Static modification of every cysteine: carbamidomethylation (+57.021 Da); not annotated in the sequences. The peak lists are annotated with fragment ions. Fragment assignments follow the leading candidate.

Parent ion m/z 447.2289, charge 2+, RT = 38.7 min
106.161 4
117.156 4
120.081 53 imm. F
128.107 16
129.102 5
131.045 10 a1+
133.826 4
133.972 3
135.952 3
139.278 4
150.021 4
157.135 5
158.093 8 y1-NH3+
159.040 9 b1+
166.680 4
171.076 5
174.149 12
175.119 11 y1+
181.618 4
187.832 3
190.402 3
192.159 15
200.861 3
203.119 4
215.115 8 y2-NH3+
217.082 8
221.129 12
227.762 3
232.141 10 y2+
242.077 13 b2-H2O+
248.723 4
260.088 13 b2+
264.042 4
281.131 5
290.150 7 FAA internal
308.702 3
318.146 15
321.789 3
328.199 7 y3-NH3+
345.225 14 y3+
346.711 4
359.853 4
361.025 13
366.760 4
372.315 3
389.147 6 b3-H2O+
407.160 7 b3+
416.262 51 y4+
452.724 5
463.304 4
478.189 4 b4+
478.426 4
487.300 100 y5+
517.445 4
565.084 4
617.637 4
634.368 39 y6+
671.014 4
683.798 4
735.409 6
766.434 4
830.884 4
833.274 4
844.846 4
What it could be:
- (carb)-DTFAALGR - 0.99
Error: +3.3 ppm; Order not fixed by the main ion series: none

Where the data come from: Species of origin: Homo sapiens. The sample: clinical group: histologically normal; time: adult; material: esophagus; extract: basic reversed-phase peptide fractionation; method: basic reversed-phase fractionation, LTQ Orbitrap Velos; fraction: 04. Proteolysis: trypsin. Tandem mass spectra were obtained by HCD.